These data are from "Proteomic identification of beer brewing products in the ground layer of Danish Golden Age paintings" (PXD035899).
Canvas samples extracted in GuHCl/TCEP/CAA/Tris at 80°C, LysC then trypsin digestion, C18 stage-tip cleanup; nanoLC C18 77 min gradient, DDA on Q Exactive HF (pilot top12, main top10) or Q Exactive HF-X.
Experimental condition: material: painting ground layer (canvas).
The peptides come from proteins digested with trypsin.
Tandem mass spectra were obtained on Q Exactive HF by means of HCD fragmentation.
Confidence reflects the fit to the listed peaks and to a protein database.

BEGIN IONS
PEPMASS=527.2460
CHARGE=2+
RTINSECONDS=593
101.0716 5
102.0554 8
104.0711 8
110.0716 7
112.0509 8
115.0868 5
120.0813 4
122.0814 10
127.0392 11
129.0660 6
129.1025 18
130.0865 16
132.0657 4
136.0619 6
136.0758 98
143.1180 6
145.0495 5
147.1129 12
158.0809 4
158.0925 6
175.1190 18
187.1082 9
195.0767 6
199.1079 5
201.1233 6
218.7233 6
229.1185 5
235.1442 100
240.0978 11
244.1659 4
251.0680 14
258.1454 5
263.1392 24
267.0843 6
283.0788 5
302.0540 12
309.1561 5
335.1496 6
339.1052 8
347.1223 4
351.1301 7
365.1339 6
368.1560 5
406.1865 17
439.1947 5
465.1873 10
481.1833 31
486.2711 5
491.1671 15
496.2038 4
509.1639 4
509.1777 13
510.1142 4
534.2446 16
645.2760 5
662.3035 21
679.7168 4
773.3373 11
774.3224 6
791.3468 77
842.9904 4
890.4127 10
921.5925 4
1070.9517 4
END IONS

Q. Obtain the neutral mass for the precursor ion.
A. 1052.477 Da, obtained as 2 × (m/z − 1.00728).

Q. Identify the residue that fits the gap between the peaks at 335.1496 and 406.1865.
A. The gap comes to 71.0369. The residue that fits is alanine (A), residue mass 71.0371.

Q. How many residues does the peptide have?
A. The peptide has 8 residues.

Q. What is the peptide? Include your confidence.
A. YVEQQAC(+57.02)R (very high)

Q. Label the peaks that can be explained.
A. y1 (175.12), y2 (335.15), y3 (406.19), y4 (534.24), y5 (662.30), y6 (791.35), y7 (890.41), b2 (263.14), y1-NH3 (158.09), y5-NH3 (645.28), y6-H2O (773.34), y6-NH3 (774.32), a2 (235.14), internal VE-CO (201.12), internal VE (229.12), Q immonium (101.07), E immonium (102.06), Y immonium (136.08)